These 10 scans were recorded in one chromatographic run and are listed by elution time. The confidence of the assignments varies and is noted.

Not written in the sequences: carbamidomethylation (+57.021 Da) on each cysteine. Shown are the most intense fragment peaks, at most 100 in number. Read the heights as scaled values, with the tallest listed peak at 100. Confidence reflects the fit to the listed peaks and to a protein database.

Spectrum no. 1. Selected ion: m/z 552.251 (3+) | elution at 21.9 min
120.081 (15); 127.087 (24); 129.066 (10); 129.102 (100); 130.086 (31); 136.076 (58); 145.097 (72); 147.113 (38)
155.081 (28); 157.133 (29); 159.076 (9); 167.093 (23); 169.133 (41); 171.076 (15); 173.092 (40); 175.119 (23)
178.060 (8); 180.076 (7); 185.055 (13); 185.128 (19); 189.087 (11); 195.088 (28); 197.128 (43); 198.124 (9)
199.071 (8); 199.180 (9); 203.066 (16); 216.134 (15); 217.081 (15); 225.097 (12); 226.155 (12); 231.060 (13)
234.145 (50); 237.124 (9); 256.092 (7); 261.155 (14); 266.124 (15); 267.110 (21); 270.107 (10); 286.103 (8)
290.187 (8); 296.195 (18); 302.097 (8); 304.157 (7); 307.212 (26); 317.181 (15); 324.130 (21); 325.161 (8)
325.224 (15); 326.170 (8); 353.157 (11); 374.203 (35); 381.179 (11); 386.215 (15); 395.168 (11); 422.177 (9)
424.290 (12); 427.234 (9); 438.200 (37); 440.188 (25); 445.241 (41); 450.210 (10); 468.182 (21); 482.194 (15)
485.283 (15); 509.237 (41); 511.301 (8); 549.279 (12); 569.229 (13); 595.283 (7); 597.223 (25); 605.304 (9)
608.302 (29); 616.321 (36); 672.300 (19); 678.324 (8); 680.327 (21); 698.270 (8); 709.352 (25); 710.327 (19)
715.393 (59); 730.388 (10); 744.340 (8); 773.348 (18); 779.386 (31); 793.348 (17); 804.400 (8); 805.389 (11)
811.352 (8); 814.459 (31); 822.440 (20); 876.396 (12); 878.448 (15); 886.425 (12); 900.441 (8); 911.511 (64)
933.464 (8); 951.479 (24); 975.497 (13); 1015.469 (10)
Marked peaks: 147.11 is y1, 234.15 is y2, 381.18 is y3, 438.20 is y4, 509.24 is y5, 672.30 is y6, 773.35 is y7, 886.43 is y8, 1015.47 is y9, 173.09 is b2, 129.10 is y1-H2O, 130.09 is y1-NH3, 216.13 is y2-H2O, 317.18 is y3-CH4SO, 374.20 is y4-CH4SO, 445.24 is y5-CH4SO, 608.30 is y6-CH4SO, 709.35 is y7-CH4SO, 951.48 is y9-CH4SO, 155.08 is b2-H2O, 270.11 is b3-H2O, 145.10 is a2, 266.12 is internal-AGH, 324.13 is internal-GHE, 353.16 is internal-SAGH, 395.17 is internal-AGHE, 136.08 is immonium Y
Proposed peptide: ATDSAGHELTYAGM[Oxidation]SK
Confidence: almost certain, 99%
Modifications: oxidation on M14
Monoisotopic mass: 1653.7305 Da
Share of listed intensity explained: 41%

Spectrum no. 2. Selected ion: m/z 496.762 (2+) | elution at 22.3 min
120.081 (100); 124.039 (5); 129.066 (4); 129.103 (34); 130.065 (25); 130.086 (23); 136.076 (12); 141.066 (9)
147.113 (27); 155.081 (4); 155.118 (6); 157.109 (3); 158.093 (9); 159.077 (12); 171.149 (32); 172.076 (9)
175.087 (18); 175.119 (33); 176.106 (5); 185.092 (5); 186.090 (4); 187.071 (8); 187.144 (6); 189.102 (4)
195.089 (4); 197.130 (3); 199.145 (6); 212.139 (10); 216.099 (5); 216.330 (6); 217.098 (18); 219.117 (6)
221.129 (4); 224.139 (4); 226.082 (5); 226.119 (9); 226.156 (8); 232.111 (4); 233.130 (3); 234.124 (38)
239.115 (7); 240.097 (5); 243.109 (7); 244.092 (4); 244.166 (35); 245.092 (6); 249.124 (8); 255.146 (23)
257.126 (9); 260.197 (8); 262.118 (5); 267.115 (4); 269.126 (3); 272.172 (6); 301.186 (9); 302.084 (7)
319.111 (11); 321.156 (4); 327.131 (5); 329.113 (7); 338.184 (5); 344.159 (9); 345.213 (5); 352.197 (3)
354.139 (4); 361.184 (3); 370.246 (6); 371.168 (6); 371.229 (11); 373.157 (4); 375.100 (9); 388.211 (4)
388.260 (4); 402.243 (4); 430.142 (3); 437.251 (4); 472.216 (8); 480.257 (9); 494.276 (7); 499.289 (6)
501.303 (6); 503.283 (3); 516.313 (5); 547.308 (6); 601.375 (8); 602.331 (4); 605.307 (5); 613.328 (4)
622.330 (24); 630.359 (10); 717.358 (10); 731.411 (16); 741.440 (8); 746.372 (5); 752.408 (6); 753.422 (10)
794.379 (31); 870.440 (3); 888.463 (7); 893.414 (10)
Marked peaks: 147.11 is y1, 260.20 is y2, 388.26 is y3, 516.31 is y4, 630.36 is y5, 731.41 is y6, 262.12 is b2, 129.10 is y1-H2O, 130.09 is y1-NH3, 370.25 is y3-H2O, 371.23 is y3-NH3, 499.29 is y4-NH3, 613.33 is y5-NH3, 245.09 is b2-NH3, 234.12 is a2, 344.16 is internal-TNQ, 371.17 is internal-NQQ, 472.22 is internal-TNQQ, 120.08 is immonium F
Proposed peptide: NFTNQQLK
Confidence: almost certain, 99%
Modifications: none
Monoisotopic mass: 991.5087 Da
Share of listed intensity explained: 33%

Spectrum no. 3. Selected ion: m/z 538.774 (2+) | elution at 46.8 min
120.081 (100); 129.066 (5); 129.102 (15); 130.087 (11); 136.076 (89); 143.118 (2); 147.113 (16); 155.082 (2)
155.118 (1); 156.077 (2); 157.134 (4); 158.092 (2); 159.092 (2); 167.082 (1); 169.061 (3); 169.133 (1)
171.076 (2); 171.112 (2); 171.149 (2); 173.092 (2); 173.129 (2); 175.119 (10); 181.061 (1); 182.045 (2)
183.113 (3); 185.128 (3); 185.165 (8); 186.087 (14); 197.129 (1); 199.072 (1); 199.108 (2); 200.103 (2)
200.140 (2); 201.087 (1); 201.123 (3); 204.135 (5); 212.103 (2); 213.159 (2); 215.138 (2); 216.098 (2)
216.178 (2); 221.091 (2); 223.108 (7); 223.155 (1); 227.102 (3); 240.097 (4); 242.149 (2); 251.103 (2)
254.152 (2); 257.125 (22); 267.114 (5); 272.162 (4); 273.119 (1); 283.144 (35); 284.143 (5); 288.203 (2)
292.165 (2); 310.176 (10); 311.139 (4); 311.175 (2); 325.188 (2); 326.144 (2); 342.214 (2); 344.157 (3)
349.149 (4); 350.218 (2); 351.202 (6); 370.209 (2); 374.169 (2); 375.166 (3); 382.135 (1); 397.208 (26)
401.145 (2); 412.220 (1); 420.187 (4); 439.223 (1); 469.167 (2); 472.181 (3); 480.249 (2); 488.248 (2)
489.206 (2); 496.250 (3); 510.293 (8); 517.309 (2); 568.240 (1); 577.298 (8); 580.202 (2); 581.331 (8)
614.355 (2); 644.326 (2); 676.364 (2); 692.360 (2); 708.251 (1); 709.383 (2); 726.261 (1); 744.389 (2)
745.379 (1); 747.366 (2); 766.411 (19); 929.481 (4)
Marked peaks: 147.11 is y1, 310.18 is y2, 397.21 is y3, 510.29 is y4, 581.33 is y5, 709.38 is y6, 766.41 is y7, 929.48 is y8, 311.14 is b2, 129.10 is y1-H2O, 130.09 is y1-NH3, 292.17 is y2-H2O, 692.36 is y6-NH3, 283.14 is a2, 157.13 is internal-AI-CO, 158.09 is internal-GQ-CO, 173.13 is internal-IS-CO, 183.11 is internal-IS-H2O, 185.13 is internal-AI, 186.09 is internal-GQ, 200.10 is internal-QA, 201.12 is internal-IS, 221.09 is internal-YG, 223.11 is internal-SY-CO, 251.10 is internal-SY, 254.15 is internal-AIS-H2O, 257.13 is internal-GQA, 272.16 is internal-AIS, 349.15 is internal-YGQ, 370.21 is internal-GQAI, 420.19 is internal-YGQA, 120.08 is immonium F, 136.08 is immonium Y
Proposed peptide: FYGQAISYK
Confidence: almost certain, 99%
Modifications: none
Monoisotopic mass: 1075.5338 Da
Share of listed intensity explained: 72%

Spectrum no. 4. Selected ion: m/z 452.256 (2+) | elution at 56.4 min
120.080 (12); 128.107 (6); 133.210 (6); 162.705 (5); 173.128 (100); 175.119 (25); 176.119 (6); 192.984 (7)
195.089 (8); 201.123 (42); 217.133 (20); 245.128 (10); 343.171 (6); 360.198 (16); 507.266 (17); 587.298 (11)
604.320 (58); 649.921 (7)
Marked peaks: 175.12 is y1, 360.20 is y3, 507.27 is y4, 604.32 is y5, 201.12 is b2, 343.17 is y3-NH3, 587.30 is y5-NH3, 173.13 is a2, 217.13 is internal-PF-CO, 245.13 is internal-PF, 120.08 is immonium F
Proposed peptide: SLVPFANR
Confidence: almost certain, 99%
Modifications: none
Monoisotopic mass: 902.4974 Da
Share of listed intensity explained: 88%

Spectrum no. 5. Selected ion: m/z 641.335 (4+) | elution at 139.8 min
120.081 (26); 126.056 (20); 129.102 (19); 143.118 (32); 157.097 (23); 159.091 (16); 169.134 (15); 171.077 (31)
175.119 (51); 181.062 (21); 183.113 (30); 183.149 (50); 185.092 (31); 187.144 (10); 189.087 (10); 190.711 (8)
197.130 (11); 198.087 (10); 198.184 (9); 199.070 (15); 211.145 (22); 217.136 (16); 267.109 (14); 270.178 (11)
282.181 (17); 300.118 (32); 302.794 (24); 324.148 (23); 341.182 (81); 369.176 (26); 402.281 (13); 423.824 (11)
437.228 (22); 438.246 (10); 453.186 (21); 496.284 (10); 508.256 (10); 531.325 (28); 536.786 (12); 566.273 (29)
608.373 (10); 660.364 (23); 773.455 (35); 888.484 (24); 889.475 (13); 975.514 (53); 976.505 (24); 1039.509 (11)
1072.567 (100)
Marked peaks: 175.12 is y1, 402.28 is y3, 531.33 is y4, 660.36 is y5, 773.46 is y6, 888.48 is y7, 975.51 is y8, 1072.57 is y9, 536.79 is y9^2+, 199.07 is b2-H2O, 369.18 is b4-H2O, 189.09 is a2, 300.12 is internal-PSD, 437.23 is internal-IWH, 453.19 is internal-WHE, 508.26 is internal-HELQ, 566.27 is internal-IWHE, 159.09 is immonium W
Proposed peptide: ESGIIWHELQSPLPSDLEEVKR
Confidence: highly likely, 90%
Modifications: none
Monoisotopic mass: 2561.3126 Da
Share of listed intensity explained: 45%

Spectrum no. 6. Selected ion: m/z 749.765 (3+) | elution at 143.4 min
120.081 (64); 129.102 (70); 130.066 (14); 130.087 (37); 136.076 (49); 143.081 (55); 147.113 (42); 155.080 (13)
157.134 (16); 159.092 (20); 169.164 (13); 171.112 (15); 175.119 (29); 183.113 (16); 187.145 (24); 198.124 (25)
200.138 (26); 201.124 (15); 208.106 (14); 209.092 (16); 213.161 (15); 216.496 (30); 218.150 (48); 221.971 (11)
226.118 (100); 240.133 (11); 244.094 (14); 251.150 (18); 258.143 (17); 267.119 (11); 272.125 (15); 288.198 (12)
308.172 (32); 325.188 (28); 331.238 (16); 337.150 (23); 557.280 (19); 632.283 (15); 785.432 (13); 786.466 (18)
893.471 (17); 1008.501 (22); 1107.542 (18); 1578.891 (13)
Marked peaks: 147.11 is y1, 218.15 is y2, 331.24 is y3, 143.08 is b2, 129.10 is y1-H2O, 130.09 is y1-NH3, 200.14 is y2-H2O, 201.12 is y2-NH3, 893.47 is b17-H2O^2+, 325.19 is internal-PQV
Proposed peptide: AAQPQVNEALSRPLLQSLLAK
Confidence: about even, 60%

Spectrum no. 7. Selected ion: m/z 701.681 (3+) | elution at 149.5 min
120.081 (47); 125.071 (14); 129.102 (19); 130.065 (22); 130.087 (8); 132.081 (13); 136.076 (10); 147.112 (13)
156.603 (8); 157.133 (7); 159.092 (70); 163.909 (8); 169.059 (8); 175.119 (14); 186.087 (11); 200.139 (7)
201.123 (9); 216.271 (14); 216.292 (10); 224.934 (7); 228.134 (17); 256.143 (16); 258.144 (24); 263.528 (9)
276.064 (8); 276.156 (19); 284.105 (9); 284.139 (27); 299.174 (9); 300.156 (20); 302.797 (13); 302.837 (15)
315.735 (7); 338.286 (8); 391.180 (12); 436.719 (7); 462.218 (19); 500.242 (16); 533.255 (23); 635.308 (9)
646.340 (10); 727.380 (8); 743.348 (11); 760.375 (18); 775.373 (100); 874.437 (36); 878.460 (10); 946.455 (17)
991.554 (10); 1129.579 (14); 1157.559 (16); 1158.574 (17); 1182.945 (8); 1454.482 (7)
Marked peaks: 147.11 is y1, 276.16 is y2, 391.18 is y3, 462.22 is y4, 533.26 is y5, 646.34 is y6, 760.38 is y7, 946.46 is y8, 775.37 is b6, 874.44 is b7, 1157.56 is b9, 129.10 is y1-H2O, 130.09 is y1-NH3, 258.14 is y2-H2O, 130.07 is y2-NH3^2+, 743.35 is y7-NH3, 1129.58 is a9, 200.14 is internal-NL-CO, 228.13 is internal-NL, 256.14 is internal-PW-CO, 284.14 is internal-PW, 500.24 is internal-LRDD, 120.08 is immonium F, 159.09 is immonium W
Proposed peptide: FQLRDDVPWWNLAADEK
Confidence: almost certain, 99%
Modifications: none
Monoisotopic mass: 2102.0221 Da
Share of listed intensity explained: 65%

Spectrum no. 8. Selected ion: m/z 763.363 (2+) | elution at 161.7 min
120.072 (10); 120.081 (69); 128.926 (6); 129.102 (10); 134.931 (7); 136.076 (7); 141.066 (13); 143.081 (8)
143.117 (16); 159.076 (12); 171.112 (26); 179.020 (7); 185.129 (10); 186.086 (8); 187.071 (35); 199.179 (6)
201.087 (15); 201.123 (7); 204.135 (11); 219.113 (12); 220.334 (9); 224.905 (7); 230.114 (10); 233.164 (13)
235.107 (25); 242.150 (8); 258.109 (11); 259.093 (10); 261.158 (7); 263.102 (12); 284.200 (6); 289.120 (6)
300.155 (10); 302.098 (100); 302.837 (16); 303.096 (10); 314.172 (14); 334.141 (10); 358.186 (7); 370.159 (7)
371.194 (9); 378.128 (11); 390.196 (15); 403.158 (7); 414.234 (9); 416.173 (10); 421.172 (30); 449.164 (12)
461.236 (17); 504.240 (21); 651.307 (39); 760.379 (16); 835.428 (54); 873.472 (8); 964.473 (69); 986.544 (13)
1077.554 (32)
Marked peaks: 504.24 is y4, 651.31 is y5, 835.43 is y7, 964.47 is y8, 1077.55 is y9, 187.07 is b2, 302.10 is b3, 449.16 is b4, 259.09 is y2-H2O, 416.17 is y3-NH3, 159.08 is a2, 421.17 is a4, 185.13 is internal-AL, 201.09 is internal-EA, 219.11 is internal-FA, 233.16 is internal-FI-CO, 235.11 is internal-DF-CO, 261.16 is internal-FI, 263.10 is internal-DF, 314.17 is internal-IEA, 378.13 is internal-DDF, 120.08 is immonium F
Proposed peptide: ADDFIEALFAREE
Confidence: almost certain, 99%
Modifications: none
Monoisotopic mass: 1524.7096 Da
Share of listed intensity explained: 64%
Apparently also in the isolation window: VAAEGIILAEVAADGK (2+), giving 171.11 is b2, 204.14 is y2, 242.15 is b3, 371.19 is b4, 390.20 is y4, 461.24 is y5, 760.38 is y8, 986.54 is y10

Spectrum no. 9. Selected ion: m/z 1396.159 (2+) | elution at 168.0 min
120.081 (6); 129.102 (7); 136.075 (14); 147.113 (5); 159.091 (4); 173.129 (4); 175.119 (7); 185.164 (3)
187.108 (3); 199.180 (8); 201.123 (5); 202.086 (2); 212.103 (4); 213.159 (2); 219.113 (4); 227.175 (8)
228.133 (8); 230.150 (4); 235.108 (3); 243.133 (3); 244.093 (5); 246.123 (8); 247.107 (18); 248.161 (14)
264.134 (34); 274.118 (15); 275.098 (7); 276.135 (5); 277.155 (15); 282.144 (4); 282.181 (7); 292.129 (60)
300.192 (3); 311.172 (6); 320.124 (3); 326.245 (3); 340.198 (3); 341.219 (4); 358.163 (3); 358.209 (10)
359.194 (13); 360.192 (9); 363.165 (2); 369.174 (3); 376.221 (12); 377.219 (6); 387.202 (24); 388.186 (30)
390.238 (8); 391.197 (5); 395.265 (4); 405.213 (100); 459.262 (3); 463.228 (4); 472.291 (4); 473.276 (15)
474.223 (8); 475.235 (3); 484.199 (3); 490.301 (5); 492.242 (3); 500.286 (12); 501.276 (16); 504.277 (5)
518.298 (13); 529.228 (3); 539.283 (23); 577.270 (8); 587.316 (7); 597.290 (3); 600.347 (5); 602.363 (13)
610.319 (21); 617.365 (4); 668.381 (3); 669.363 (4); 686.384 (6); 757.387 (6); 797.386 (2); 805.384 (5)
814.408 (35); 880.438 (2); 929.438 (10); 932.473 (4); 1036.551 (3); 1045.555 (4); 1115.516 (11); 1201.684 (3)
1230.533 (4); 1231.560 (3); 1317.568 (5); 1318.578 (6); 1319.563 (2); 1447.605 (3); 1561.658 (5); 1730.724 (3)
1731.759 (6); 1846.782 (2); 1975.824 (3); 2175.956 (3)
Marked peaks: 147.11 is y1, 248.16 is y2, 376.22 is y3, 539.28 is y4, 610.32 is y5, 757.39 is y6, 814.41 is y7, 929.44 is y8, 1115.52 is y9, 1230.53 is y10, 1317.57 is y11, 292.13 is b2, 405.21 is b3, 518.30 is b4, 617.37 is b5, 129.10 is y1-H2O, 230.15 is y2-H2O, 358.21 is y3-H2O, 359.19 is y3-NH3, 797.39 is y7-NH3, 274.12 is b2-H2O, 387.20 is b3-H2O, 388.19 is b3-NH3, 500.29 is b4-H2O, 686.38 is b6-H2O, 264.13 is a2, 377.22 is a3, 490.30 is a4, 173.13 is internal-SI-CO, 185.16 is internal-IV-CO, 187.11 is internal-VS, 199.18 is internal-LI-CO, 201.12 is internal-SI, 213.16 is internal-IV, 219.11 is internal-FA, 227.18 is internal-LI, 228.13 is internal-LN, 235.11 is internal-AY, 243.13 is internal-IE, 244.09 is internal-NE, 276.14 is internal-GFA, 277.16 is internal-YL, 282.18 is internal-IVS-H2O, 300.19 is internal-IVS, 320.12 is internal-DGF, 326.25 is internal-LIV, 358.16 is internal-IED, 363.17 is internal-AYQ, 390.24 is internal-YLI, 120.08 is immonium F, 136.08 is immonium Y, 159.09 is immonium W, 1318.58 is y11 M+1
Proposed peptide: QYLIVSIEDGLNESDWDGFAYQTK
Confidence: almost certain, 99%
Modifications: none
Monoisotopic mass: 2790.3025 Da
Share of listed intensity explained: 72%

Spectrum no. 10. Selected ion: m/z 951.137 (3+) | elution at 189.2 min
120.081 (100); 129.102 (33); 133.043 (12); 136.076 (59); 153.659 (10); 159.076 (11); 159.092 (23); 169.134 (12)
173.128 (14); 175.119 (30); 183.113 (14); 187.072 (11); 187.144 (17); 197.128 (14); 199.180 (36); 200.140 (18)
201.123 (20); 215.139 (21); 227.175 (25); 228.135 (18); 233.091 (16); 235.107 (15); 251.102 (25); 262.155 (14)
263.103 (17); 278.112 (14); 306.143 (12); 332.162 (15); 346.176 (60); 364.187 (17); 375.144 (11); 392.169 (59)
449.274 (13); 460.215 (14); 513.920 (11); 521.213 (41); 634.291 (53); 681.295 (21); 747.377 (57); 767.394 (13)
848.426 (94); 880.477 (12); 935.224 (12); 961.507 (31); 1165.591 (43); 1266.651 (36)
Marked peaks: 175.12 is y1, 392.17 is y3, 521.21 is y4, 634.29 is y5, 747.38 is y6, 848.43 is y7, 961.51 is y8, 1165.59 is y10, 1266.65 is y11, 251.10 is b2, 364.19 is b3, 375.14 is y3-NH3, 233.09 is b2-H2O, 346.18 is b3-H2O, 159.08 is internal-TG, 173.13 is internal-SL-CO, 183.11 is internal-SL-H2O, 187.07 is internal-AD, 187.14 is internal-LT-CO, 197.13 is internal-LT-H2O, 199.18 is internal-LI-CO, 200.14 is internal-IN-CO, 201.12 is internal-SL, 215.14 is internal-LT, 227.18 is internal-LI, 228.14 is internal-IN, 235.11 is internal-FS, 306.14 is internal-TGF, 120.08 is immonium F, 133.04 is immonium C(cam), 136.08 is immonium Y
Proposed peptide: YSLINPFSYADSNLTGFLTILEGCR
Confidence: highly likely, 90%
Modifications: only the fixed ones
Monoisotopic mass: 2850.3898 Da
Share of listed intensity explained: 81%

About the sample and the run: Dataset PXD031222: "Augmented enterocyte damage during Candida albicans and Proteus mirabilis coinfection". Organisms in this study: Candida albicans and Proteus mirabilis HI4320. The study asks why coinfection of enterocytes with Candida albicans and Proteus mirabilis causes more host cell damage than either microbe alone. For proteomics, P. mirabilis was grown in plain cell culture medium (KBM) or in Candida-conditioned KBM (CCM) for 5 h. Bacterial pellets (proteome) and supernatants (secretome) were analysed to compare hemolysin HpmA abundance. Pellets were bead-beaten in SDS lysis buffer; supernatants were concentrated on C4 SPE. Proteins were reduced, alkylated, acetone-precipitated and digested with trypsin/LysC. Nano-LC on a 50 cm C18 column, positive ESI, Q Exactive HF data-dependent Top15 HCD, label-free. Sample conditions: strain: HI4320; medium: KBM cell culture medium; treatment: none (unconditioned medium); time: 5 h. The digest was prepared with trypsin. Which instrument? Q Exactive HF.